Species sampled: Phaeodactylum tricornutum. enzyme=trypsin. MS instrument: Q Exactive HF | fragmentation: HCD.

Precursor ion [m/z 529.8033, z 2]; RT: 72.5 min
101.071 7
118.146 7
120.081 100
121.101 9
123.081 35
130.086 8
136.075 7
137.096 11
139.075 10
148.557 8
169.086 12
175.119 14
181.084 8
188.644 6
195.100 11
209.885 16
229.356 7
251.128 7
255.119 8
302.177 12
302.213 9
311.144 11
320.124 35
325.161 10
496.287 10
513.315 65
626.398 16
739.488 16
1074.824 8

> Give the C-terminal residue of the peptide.
Arginine (R)

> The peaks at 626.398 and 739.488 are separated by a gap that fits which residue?
Delta = 113.090; match: leucine or isoleucine (L/I) (residue mass 113.084).

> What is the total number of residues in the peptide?
Number of residues: 9.

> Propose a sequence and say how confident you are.
1. DGFIIPIQR - 0.99

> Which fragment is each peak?
120.081  imm(F)
513.315  y4
320.124  b3
739.488  y6
626.398  y5
175.119  y1
496.287  y4-NH3
101.071  imm(Q)

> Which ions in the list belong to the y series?
y1, y4, y5 and y6.